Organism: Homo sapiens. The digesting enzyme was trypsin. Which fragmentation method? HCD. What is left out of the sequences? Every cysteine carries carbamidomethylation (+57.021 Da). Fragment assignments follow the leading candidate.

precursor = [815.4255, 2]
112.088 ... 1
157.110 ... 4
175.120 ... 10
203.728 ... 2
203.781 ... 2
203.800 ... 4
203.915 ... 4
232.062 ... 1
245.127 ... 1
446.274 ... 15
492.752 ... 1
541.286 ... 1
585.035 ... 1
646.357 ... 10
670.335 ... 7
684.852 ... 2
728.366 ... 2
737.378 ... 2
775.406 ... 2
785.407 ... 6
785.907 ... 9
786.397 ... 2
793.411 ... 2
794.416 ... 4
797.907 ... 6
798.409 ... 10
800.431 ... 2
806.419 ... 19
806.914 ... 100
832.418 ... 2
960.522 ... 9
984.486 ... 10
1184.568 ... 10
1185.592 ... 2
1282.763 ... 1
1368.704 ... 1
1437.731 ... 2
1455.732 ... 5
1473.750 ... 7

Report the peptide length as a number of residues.
14 amino acid residues.

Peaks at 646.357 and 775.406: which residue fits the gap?
The gap equals 129.049 and corresponds to glutamate (E), which has a residue mass of 129.043.

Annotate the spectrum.
175.120 [y1 +R], 446.274 [y4 +ALS], 646.357 [y6 +AE], 775.406 [y7 +E], 832.418 [y8 +G], 960.522 [y9 +K], 1473.750 [y13], 737.378 [y13^2+], 541.286 [b4], 670.335 [b5 +E], 798.409 [b6 +K], 984.486 [b8 +GE], 492.752 [b8^2+], 1184.568 [b10 +AE], 1368.704 [b12 +AL], 684.852 [b12^2+], 1455.732 [b13 +S], 728.366 [b13^2+], 157.110 [y1-H2O], 245.127 [y2-NH3], 1437.731 [b13-H2O], 806.419 [parent-H2O^2+], 806.914 [parent-NH3^2+], 112.088 [imm(R-NH3)]

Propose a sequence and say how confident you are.
RQQQEKGEAEALSR (prob. 99%)

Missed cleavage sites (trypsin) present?
2, namely after R1 and K6.